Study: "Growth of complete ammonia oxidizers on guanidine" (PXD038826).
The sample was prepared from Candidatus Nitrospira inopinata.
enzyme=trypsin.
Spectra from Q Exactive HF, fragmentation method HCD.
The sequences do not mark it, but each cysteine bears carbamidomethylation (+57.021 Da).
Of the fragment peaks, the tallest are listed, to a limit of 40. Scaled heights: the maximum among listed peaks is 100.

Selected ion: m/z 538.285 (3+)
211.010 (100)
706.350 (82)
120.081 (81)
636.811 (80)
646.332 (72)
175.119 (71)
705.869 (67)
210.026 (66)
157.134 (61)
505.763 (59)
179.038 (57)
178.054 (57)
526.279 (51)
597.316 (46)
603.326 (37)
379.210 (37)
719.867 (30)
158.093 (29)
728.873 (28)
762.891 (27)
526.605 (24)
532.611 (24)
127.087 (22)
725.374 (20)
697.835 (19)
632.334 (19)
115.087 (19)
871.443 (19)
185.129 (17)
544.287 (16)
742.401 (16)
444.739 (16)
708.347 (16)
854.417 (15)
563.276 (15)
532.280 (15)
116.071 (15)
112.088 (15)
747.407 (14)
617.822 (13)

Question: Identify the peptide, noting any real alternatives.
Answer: ALRFDREQAFGFR, 99%

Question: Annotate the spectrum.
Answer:
- 175.119: y1 +R
- 379.210: y3 +GF
- 526.279: y4 +F
- 597.316: y5 +A
- 725.374: y6 +Q
- 854.417: y7 +E
- 505.763: y8++ +R
- 563.276: y9++ +D
- 636.811: y10++ +F
- 185.129: b2 +AL
- 603.326: b5 +RFD
- 444.739: b7++ +RE
- 544.287: b9++ +QA
- 617.822: b10++ +F
- 646.332: b11++ +G
- 719.867: b12++ +F
- 158.093: y1-NH3
- 708.347: y6-NH3
- 706.350: y11-NH3++
- 762.891: y12-NH3++
- 742.401: b6-NH3
- 871.443: b7-NH3
- 157.134: a2
- 532.280: precursor-H2O+++
- 532.611: precursor-NH3+++
- 112.088: immonium R-NH3
- 120.081: immonium F

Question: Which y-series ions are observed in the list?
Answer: y1, y3, y4, y5, y6, y7, y8, y9 and y10.

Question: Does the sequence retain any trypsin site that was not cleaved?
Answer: Yes: after R3 and R6 (2 in all).